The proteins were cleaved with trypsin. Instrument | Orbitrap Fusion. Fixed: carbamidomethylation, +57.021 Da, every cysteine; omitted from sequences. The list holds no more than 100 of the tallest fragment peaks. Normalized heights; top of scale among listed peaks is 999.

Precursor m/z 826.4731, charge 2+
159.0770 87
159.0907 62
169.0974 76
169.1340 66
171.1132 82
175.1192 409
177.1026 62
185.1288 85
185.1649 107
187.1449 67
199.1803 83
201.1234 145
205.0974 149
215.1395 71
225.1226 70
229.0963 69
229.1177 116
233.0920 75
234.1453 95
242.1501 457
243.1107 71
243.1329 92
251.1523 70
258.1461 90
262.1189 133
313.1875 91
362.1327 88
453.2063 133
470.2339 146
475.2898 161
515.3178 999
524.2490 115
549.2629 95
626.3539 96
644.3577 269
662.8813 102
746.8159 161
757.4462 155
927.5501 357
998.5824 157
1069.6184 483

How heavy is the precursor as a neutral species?
Subtract 1.00728 from the m/z and multiply the result by 2: 1650.932 Da.

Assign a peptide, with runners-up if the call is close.
IQNNLAAGIIEPALSK
Probability correct: 99%
Runners-up: none found

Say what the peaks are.
| m/z | ion |
|---|---|
| 169.0974 | internal PA |
| 171.1132 | internal GI |
| 185.1288 | internal LA |
| 201.1234 | internal LS |
| 215.1395 | internal IE-CO |
| 225.1226 | b2-NH3 |
| 234.1453 | y2 |
| 242.1501 | b2 |
| 243.1107 | internal QN |
| 243.1329 | internal IE |
| 313.1875 | internal LAAG |
| 453.2063 | b4-NH3 |
| 470.2339 | b4 |
| 515.3178 | y5 |
| 626.3539 | y6-H2O |
| 644.3577 | y6 |
| 757.4462 | y7 |
| 927.5501 | y9 |
| 998.5824 | y10 |
| 1069.6184 | y11 |

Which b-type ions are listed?
b2 and b4.

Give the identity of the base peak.
m/z 515.3178 is y5: the last 5 residues (PALSK), charge 1+.